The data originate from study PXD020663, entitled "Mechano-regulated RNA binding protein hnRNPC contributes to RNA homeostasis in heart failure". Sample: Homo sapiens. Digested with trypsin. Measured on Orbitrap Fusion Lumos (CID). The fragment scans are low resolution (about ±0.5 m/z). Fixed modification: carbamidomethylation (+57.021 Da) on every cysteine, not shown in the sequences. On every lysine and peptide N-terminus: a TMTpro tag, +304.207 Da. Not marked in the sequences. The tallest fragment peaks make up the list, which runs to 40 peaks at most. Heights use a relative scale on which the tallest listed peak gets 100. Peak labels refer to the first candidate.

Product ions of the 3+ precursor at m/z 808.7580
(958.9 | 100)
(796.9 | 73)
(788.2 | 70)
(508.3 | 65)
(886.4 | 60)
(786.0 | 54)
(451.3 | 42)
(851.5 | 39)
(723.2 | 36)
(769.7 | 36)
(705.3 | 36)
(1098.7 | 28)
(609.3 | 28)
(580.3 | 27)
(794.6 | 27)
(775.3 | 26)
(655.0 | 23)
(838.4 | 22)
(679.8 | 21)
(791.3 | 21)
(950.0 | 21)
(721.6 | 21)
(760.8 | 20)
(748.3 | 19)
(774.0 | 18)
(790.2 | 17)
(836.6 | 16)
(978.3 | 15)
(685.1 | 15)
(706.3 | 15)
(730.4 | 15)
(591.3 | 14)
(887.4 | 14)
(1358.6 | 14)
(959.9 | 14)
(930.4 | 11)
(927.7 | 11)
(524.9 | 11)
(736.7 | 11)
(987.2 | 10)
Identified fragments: 451.3 [y1], 508.3 [y2], 591.3 [y3-H2O], 609.3 [y3], 655.0 [y9-H2O(2+)], 679.8 [b9(2+)], 721.6 [y10(2+) or b10-H2O(2+)], 723.2 [y4], 730.4 [b10(2+)], 760.8 [y11-H2O(2+)], 769.7 [y11(2+)], 786.0 [b11-H2O(2+)], 794.6 [b11(2+)], 836.6 [y5], 851.5 [b12(2+)], 886.4 [b5], 887.4 [b5 M+1], 950.0 [b14-H2O(2+)], 958.9 [b14(2+)], 978.3 [b15-H2O(2+)], 1098.7 [b7], 1358.6 [b9]
Proposed peptide: EFTGFPDPYTELNTGK (prob. 0.99)
Elemental formula: C99[13C]14H168N20[15N]4O34
Precursor mass error: +0.7 ppm
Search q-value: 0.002
Protein match: Dysferlin (DYSF, O75923)
Location: 531-546